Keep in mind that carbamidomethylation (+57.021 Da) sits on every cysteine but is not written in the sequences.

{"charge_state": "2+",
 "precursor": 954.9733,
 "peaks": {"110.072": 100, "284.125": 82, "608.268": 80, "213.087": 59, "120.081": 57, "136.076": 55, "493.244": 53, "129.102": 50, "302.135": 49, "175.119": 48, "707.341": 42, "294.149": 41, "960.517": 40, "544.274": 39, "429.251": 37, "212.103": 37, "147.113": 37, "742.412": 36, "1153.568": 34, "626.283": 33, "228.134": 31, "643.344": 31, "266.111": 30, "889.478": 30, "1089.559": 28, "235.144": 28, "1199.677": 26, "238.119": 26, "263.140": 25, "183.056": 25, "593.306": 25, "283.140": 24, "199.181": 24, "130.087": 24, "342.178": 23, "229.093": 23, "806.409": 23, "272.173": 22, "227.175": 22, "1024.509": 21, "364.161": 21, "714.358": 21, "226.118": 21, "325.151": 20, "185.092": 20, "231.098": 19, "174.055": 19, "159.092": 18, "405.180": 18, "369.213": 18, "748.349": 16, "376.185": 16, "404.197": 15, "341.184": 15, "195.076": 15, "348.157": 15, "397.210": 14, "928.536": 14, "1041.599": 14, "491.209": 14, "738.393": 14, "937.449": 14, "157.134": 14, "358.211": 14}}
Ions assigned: 147.113 (y1+), 294.149 (y2+), 493.244 (y4+), 608.268 (y5+), 707.341 (y6+), 806.409 (y7+), 1024.509 (y9+), 231.098 (b2+), 302.135 (b3+), 129.102 (y1-H2O+), 130.087 (y1-NH3+), 358.211 (y3-CH4SO+), 404.197 (y3-H2O+), 405.180 (y3-NH3+), 544.274 (y5-CH4SO+), 643.344 (y6-CH4SO+), 742.412 (y7-CH4SO+), 889.478 (y8-CH4SO+), 960.517 (y9-CH4SO+), 1089.559 (y10-CH4SO+), 213.087 (b2-H2O+), 284.125 (b3-H2O+), 397.210 (b4-H2O+), 626.283 (b6-NH3+), 342.178 (LNN internal), 348.157 (EAF internal), 120.081 (Imm-F)
Peptide matches:
1. ETALNNLEAFVVDAQM(ox)K, secure, 99%
Molecular formula: C82H133N21O29S
Calculated mass: 1907.9299 Da
Mass error: +1.1 ppm
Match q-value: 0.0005
Measured neutral mass: 1907.932 Da

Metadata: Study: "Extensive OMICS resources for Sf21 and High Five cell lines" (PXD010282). Species listed for the study: Spodoptera frugiperda and Trichoplusia ni. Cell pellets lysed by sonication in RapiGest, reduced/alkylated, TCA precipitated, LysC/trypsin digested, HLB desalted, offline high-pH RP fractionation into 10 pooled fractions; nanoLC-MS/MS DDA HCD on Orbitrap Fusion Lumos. Conditions of this sample: strain: Sf21; material: cells; extract: tryptic peptides, high pH reversed-phase prefractionated; method: MaxQuant Andromeda peak list, HCD FTMS. Enzyme: trypsin. Multiply charged fragments may be listed at their singly charged m/z, since the data were charge-deconvoluted.